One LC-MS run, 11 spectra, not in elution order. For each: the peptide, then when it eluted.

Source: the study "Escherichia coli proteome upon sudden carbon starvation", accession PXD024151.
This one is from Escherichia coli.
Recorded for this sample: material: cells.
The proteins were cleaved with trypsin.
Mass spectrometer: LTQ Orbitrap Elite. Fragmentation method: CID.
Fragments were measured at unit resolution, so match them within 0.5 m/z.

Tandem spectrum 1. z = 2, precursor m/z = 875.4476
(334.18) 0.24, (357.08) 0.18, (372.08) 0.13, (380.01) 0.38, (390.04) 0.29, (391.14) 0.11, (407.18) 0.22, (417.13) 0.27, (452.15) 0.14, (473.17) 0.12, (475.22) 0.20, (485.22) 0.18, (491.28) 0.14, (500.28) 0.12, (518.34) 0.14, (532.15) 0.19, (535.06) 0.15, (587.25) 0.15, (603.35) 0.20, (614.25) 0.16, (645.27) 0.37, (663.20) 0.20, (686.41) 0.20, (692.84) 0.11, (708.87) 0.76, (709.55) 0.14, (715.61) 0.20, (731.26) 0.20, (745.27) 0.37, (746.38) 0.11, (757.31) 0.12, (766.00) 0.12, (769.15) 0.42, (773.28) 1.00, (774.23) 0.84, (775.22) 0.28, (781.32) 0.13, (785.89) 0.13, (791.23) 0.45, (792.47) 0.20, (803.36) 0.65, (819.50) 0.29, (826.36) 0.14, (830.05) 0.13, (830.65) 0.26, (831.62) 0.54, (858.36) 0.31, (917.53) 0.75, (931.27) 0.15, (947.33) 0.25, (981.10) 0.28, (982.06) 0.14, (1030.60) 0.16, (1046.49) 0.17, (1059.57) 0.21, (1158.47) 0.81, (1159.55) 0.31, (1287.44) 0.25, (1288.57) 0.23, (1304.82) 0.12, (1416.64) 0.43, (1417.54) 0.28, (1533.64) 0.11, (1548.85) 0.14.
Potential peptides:
#1 VVM[Oxidation]TADAVKQVEEMLA: very high
Assignments: b11 at 1158.47; b13^2 at 708.87; b8 at 803.36; b13 at 1416.64; b11 13C at 1159.55; y7 at 819.50; b13 13C at 1417.54; y8 at 947.33; b12 at 1287.44; y3 at 334.18; b12 13C at 1288.57; b10 at 1059.57; b7-H2O at 686.41; y9 at 1046.49; b9 at 931.27; b5 at 518.34; b5-H2O at 500.28; y14-H2O at 1533.64
RT: 139.9 min

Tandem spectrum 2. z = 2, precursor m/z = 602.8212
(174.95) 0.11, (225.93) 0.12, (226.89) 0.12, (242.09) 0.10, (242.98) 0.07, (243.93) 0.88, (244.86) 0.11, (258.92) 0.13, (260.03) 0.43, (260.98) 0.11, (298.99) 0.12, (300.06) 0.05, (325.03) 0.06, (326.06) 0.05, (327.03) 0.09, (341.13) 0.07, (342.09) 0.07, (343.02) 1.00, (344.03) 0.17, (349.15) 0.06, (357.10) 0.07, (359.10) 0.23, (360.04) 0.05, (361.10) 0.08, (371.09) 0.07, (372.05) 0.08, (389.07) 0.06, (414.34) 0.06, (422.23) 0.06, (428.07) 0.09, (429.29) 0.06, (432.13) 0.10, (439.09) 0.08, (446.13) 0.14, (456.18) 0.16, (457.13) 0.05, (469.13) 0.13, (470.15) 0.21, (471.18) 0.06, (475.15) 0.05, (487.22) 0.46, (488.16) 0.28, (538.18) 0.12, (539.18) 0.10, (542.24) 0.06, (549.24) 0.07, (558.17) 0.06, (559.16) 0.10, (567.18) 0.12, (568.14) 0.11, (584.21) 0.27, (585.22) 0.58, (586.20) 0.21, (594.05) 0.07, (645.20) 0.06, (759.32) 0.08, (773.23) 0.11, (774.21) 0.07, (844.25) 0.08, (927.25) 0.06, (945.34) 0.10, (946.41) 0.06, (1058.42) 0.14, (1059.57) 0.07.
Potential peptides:
#1 SSRDQAQATLK: very high
Assignments: y2 at 260.03; b10 at 1058.42; b4 at 446.13; b7 at 773.23; b2 at 174.95; b9 at 945.34; y10^2 at 559.16; y2-H2O at 242.09; y4 at 432.13; b4-H2O at 428.07; b8 at 844.25; y3 at 361.10; y7 at 759.32; b7 13C at 774.21; b10 13C at 1059.57; b9 13C at 946.41; b9-H2O at 927.25; b6 at 645.20; y5-H2O at 542.24
RT: 12.4 min

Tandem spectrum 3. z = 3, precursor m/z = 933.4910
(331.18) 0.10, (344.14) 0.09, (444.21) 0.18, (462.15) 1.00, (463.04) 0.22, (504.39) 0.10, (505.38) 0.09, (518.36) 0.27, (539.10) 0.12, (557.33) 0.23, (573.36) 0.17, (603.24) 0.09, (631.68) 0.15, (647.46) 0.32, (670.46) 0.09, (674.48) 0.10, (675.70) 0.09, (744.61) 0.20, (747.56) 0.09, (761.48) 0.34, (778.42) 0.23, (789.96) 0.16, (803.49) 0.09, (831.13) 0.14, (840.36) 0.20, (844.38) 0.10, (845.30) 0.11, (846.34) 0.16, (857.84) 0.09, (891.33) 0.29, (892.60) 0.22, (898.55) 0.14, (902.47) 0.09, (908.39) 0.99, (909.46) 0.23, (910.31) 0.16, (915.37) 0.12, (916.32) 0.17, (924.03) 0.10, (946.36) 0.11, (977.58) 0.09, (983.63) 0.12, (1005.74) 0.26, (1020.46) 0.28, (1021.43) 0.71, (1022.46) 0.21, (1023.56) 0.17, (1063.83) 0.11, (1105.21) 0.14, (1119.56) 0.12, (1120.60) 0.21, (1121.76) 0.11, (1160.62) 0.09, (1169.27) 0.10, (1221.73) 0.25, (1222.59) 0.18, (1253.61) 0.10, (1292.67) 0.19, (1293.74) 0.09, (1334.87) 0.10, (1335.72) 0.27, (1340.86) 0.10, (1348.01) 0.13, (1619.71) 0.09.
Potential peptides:
#1 STLLHLLGGLDTPTSGDVIFNGQPMSK: very high
Assignments: y4 at 462.15; y8 at 908.39; y9 at 1021.43; y7 at 761.48; y6 at 647.46; b10 at 1005.74; b12 at 1221.73; y8 13C at 909.46; b7 at 778.42; b9 at 892.60; y4 13C at 463.04; y10 or b11 at 1120.60; y9 13C at 1022.46; b17^2 or y16^2 at 840.36; y12 at 1292.67; b12 13C at 1222.59; y4-H2O at 444.21; y5-NH3 at 573.36; b22^2 at 1105.21; b17-H2O^2 or y16-H2O^2 at 831.13; b19^2 at 946.36; b23^2 at 1169.27; y12 13C at 1293.74
RT: 139.9 min

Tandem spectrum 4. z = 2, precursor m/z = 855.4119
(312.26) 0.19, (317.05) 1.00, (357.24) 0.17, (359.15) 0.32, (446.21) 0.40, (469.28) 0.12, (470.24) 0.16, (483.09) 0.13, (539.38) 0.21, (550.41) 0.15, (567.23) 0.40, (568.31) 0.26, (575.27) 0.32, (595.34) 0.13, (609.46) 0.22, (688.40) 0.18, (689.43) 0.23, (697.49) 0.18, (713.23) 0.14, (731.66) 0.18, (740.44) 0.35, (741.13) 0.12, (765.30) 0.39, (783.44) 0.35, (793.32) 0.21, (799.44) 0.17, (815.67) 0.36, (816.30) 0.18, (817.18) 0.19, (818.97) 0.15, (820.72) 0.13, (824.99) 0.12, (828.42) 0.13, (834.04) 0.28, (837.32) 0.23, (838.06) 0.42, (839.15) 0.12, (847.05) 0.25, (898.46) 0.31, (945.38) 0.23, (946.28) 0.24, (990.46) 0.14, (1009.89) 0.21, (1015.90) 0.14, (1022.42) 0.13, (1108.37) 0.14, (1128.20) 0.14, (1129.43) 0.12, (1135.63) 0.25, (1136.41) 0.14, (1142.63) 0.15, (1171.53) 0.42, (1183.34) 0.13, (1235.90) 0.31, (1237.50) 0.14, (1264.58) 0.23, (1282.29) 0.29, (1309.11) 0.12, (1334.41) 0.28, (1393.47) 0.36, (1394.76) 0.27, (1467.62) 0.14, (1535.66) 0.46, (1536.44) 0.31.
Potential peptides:
#1 TEQYSREQIEEAAR: very high
Assignments: y3 at 317.05; b13 at 1535.66; y10-NH3 at 1171.53; y4 at 446.21; b6 at 765.30; b11 at 1393.47; y12^2 at 740.44; y5 at 575.27; b3 at 359.15; b9 at 1135.63; b10 at 1264.58; y8 at 945.38; y7 at 816.30; y6 at 688.40; b11^2 at 697.49; b8 at 1022.42
RT: 51.4 min

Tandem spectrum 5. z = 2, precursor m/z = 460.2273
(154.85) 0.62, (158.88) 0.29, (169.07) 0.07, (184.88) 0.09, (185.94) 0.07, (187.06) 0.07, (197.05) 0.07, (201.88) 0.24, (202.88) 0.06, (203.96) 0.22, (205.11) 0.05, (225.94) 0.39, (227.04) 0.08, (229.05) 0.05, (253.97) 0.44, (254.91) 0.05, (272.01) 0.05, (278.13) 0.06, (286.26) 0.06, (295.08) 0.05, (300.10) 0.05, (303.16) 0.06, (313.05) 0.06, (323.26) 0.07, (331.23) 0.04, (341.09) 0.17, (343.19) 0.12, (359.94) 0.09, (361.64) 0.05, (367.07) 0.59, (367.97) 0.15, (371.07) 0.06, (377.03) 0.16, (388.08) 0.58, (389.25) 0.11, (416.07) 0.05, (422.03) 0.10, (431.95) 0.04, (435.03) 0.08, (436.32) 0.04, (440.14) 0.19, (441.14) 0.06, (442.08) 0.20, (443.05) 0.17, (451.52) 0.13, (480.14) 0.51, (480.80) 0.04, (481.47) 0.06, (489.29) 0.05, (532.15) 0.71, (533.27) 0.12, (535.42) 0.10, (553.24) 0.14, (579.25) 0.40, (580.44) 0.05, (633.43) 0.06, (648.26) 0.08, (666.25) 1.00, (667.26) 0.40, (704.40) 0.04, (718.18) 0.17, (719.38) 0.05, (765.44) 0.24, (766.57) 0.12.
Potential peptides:
#1 SNWPYPR: high
Assignments: y4 at 532.15; b3 at 388.08; y2-H2O at 253.97; imm(W) at 158.88; b2 at 201.88; y5 at 718.18; y4 13C at 533.27; b3 13C at 389.25; a3 at 359.94; b2-NH3 at 184.88; y3 at 435.03; b5 at 648.26; b3-NH3 at 371.07; y2 at 272.01
RT: 64.4 min

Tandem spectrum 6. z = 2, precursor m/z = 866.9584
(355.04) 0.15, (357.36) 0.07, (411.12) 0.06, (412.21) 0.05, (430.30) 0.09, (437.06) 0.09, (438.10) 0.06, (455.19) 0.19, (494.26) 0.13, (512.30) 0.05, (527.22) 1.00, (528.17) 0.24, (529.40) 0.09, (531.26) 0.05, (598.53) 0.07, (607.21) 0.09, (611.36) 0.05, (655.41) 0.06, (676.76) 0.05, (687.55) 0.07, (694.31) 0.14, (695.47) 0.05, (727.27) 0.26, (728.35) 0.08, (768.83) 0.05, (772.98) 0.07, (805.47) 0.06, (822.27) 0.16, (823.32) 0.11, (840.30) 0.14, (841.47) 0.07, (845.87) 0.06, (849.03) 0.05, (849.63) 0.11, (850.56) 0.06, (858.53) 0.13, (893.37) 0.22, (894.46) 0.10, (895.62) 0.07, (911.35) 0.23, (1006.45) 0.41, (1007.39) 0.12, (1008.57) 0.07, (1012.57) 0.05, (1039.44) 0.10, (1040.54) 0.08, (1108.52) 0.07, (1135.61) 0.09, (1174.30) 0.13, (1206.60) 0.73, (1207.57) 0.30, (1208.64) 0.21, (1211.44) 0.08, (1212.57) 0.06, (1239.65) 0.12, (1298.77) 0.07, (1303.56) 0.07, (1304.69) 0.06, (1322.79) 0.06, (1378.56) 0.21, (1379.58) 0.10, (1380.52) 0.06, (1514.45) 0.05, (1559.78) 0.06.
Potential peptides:
#1 VVRGDAELAQSISMTR: very high
Assignments: b5 at 527.22; y11 at 1206.60; y9 at 1006.45; y11 13C at 1207.57; b7 at 727.27; b5 13C at 528.17; b9 at 911.35; y8 at 893.37; y13 at 1378.56; y7 at 822.27; b3 at 355.04; y6 at 694.31; b8 at 840.30; y4 at 494.26; b12 at 1239.65; y9 13C at 1007.39; y13 13C at 1379.58; y8 13C at 894.46; b10 at 1039.44; y5 at 607.21; y10 at 1135.61; b10 13C at 1040.54; b7 13C at 728.35; b11-H2O at 1108.52; b8 13C at 841.47; y12-H2O at 1303.56; y12-H2O 13C at 1304.69; y6 13C at 695.47; b4 at 412.21
RT: 79.8 min

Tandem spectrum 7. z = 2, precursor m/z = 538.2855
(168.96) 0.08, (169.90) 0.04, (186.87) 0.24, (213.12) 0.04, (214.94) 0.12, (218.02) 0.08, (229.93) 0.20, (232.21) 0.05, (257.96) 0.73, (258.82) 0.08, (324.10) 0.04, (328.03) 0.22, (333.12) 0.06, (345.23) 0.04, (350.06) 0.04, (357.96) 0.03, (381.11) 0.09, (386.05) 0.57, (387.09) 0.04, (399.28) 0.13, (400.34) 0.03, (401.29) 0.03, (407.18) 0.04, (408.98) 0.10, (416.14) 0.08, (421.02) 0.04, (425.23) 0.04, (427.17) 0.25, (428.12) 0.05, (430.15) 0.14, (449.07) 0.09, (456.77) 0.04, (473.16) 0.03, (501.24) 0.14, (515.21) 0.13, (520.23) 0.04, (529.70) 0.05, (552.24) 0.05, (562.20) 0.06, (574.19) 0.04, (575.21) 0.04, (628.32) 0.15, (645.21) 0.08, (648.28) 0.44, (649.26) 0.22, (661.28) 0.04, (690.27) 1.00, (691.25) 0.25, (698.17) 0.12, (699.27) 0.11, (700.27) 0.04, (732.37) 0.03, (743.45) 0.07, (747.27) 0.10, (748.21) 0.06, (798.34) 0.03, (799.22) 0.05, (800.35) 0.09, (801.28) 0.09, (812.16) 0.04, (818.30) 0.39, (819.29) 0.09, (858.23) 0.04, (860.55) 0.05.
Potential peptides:
#1 AWQPFLDAK: high
Assignments: y6 at 690.27; b2 at 257.96; b3 at 386.05; y7 at 818.30; y6 13C at 691.25; a2 at 229.93; y7 13C at 819.29; y7-H2O at 800.35; y2 at 218.02; b6 at 743.45; y3 at 333.12; b3 13C at 387.09; b7 at 858.23; a3 at 357.96
RT: 98.6 min

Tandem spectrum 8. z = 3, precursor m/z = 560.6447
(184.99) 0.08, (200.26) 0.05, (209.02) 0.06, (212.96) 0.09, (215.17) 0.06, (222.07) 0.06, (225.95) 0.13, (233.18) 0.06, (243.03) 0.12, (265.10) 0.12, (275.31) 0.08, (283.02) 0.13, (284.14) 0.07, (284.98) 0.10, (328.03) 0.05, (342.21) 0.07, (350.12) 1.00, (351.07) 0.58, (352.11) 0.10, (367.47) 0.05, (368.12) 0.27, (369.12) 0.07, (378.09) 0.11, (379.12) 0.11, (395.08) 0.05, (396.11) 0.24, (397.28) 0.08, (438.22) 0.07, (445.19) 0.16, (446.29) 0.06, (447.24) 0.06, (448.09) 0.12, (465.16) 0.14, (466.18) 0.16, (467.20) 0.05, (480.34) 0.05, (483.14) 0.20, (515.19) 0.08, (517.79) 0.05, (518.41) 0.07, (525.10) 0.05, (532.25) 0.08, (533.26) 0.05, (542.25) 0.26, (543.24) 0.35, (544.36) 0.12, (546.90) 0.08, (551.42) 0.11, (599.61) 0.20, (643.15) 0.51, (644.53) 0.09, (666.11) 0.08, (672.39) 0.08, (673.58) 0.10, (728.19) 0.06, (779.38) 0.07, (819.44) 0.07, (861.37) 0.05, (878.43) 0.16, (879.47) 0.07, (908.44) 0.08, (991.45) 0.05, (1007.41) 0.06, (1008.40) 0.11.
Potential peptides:
#1 [Gln->pyro-Glu]-QNGISYSKFINGLKK: very high
Assignments: y11^2 at 643.15; a4 at 368.12; y5-NH3 at 542.25; b4 at 396.11; b5 at 483.14; y10^2 at 599.61; y4 at 445.19; b5-H2O at 465.16; b3 at 283.02; b2 at 225.95; b3-H2O at 265.10; b9 at 1008.40; b4-H2O at 378.09; y6 at 672.39; b4 13C at 397.28; y7 at 819.44; y4 13C at 446.29; b2-NH3 at 209.02; b8 at 861.37; y9^2 at 517.79
RT: 106.7 min

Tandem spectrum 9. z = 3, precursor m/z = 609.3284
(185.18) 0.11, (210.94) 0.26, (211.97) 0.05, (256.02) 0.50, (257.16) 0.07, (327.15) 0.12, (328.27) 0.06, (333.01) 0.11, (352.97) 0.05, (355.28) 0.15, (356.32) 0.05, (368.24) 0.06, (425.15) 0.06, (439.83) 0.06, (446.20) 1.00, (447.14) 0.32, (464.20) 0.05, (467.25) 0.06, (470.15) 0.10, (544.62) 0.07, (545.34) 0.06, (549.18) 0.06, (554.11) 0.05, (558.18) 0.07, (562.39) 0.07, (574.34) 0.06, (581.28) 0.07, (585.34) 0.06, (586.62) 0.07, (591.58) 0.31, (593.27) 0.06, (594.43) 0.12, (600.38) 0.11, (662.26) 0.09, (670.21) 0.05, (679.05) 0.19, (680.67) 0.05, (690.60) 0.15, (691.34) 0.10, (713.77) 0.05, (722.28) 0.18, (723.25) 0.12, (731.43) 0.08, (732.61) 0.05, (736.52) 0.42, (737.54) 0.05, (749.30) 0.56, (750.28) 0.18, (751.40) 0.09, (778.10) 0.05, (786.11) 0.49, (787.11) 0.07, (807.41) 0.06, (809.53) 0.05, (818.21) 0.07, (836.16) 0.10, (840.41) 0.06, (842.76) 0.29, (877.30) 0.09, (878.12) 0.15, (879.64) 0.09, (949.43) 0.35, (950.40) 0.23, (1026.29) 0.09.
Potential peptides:
#1 AALVDHDNIKSTDISVK: very high
Assignments: y4 at 446.20; y7 at 749.30; b3 at 256.02; y14^2 at 786.11; y13^2 at 736.52; b9 at 949.43; y4 13C at 447.14; y15^2 at 842.76; b9 13C at 950.40; y12^2 at 679.05; y7 13C at 750.28; b7 at 722.28; b4 at 355.28; b13^2 at 690.60; y16^2 at 878.12; a4 at 327.15; y3 at 333.01; b5 at 470.15; b8 at 836.16; y8 at 877.30; y6 at 662.26; b16^2 at 840.41; b4 13C at 356.32
RT: 58.0 min

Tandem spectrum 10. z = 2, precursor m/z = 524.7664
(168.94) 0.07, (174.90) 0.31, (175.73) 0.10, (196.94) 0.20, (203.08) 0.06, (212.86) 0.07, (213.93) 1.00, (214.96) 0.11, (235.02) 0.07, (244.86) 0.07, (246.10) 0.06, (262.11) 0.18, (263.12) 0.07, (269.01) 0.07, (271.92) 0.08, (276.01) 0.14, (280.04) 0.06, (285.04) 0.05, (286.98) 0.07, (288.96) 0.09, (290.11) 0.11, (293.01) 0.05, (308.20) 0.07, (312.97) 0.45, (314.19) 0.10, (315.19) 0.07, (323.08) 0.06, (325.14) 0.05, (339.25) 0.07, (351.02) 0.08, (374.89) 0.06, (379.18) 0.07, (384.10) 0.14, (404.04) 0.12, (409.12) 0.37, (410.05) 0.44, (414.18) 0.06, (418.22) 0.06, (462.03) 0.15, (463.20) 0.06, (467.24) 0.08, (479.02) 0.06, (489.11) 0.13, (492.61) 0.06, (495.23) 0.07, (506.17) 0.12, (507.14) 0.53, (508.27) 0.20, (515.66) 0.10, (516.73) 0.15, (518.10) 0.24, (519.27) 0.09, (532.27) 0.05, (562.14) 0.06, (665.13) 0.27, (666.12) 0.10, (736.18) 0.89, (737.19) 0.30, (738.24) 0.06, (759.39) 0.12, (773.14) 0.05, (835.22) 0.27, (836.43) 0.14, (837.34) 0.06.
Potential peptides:
#1 VNVAM[Oxidation]NQTR: very high
Assignments: b2 at 213.93; y6 at 736.18; b3 at 312.97; y1 at 174.90; y6 13C at 737.19; y7 at 835.22; y5 at 665.13; y4 at 518.10; b2-NH3 at 196.94; y2 at 276.01; b4 at 384.10; y3 at 404.04; parent-H2O^2 at 515.66; y5 13C at 666.12; y4 13C at 519.27; a3 at 285.04; b7 at 773.14
RT: 13.3 min

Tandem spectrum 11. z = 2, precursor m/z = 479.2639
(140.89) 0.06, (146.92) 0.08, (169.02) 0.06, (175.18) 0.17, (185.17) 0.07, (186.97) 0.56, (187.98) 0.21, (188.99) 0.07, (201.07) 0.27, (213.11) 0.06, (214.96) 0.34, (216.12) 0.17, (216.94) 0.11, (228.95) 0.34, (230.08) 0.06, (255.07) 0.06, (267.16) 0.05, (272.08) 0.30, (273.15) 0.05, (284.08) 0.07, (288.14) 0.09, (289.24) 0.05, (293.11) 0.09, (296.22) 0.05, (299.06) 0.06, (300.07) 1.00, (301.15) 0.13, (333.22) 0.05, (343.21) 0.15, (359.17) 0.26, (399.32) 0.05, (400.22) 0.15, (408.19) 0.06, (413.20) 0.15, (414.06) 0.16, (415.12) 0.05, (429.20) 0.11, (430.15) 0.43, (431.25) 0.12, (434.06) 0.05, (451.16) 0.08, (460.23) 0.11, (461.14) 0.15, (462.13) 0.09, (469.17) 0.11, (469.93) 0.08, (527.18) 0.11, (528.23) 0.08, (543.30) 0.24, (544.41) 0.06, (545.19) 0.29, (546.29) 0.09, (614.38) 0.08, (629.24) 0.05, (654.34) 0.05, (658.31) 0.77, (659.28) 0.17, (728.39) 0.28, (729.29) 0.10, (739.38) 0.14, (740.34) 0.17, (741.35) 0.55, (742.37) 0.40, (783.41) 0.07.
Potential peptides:
#1 LWIDSPAR: very high
Assignments: b2 at 300.07; y6 at 658.31; y4 at 430.15; a2 at 272.08; y5 at 545.19; y1 at 175.18; y6 13C at 659.28; y3 at 343.21; b3 at 413.20; y4 13C at 431.25; y5-H2O at 527.18; y5 13C at 546.29; b7 at 783.41
RT: 76.4 min